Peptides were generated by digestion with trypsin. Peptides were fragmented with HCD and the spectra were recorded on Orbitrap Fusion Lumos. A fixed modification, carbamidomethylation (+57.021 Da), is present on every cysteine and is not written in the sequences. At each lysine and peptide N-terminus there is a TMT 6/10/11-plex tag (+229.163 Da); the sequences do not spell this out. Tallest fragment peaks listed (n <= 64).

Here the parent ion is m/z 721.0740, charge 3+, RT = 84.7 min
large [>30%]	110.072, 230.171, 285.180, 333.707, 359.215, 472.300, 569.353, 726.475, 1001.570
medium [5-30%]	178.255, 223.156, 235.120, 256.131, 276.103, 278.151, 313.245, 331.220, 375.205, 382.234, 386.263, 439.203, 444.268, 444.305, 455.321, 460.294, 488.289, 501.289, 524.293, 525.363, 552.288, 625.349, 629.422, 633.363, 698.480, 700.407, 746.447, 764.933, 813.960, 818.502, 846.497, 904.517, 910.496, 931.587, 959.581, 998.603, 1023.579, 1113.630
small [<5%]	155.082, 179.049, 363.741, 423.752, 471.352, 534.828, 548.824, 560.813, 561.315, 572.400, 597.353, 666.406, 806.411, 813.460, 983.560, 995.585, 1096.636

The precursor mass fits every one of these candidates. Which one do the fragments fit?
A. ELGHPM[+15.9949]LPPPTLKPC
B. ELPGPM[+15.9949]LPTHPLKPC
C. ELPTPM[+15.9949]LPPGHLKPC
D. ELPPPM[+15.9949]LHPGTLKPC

Answer: D (ELPPPM[+15.9949]LHPGTLKPC).

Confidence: 98%
Explained peaks: y1 +C (179.049), y2 +P (276.103), y3 +K (633.363), y4 +L (746.447), y6 +GT (904.517), y7 +P (1001.570), y7^2+ (501.289), b1 +E (359.215), b2 +L (472.300), b3 +P (569.353), b4 +P (666.406), b6 +PM[+15.9949] (910.496), b7 +L (1023.579), b12^2+ (764.933), y7-H2O (983.560), y8-H2O^2+ (560.813), b6-CH4SO (846.497), b7-CH4SO (959.581), b8-CH4SO (1096.636), a1 (331.220), a2 (444.305), a7 (995.585), int PG (155.082), int HP (235.120), int PGT (256.131), int PPPM[+15.9949] (439.203), int KP (455.321), int LK (471.352), int PPPM[+15.9949]L (552.288), int TLK (572.400), int GTLK (629.422), int PGTLK (726.475), imm. H (110.072), tag ion (230.171), y8-H2O^2+ isotope (561.315)